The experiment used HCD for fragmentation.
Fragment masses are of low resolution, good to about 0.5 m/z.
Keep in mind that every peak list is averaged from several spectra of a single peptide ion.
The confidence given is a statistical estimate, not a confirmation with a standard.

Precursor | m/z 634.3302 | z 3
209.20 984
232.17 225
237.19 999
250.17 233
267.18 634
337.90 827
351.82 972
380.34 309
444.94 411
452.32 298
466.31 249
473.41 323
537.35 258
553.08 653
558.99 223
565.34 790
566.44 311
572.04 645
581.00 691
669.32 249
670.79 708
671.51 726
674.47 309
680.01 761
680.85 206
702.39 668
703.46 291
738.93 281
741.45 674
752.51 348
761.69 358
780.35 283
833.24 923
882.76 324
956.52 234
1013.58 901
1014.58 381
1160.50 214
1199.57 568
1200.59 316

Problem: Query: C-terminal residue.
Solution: K, that is, lysine.

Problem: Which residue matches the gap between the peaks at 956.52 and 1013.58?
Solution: Measured gap 57.06 versus residue mass 57.02: a match to glycine (G).

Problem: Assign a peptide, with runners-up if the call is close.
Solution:
#1 HVSQLHWGGGTPTYL(+6)NK (prob. 99%)

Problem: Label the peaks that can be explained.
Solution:
209.20 a2+
237.19 b2+
351.82 b6++
380.34 y3+
444.94 b7++
452.32 b4+
473.41 b8++
537.35 a5+
565.34 b5+
566.44 b5+ 13C
581.00 b11++
669.32 y12++
680.01 b13++
702.39 b6+
703.46 b6+ 13C
741.45 y6+
752.51 b14-H2O++
761.69 b14++
780.35 y14-H2O++
833.24 y15++
882.76 y16++
956.52 y9+
1013.58 y10+
1014.58 y10+ 13C
1160.50 b11+
1199.57 y11+
1200.59 y11+ 13C

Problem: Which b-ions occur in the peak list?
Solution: b2, b4, b5, b6, b7, b8, b11, b13 and b14.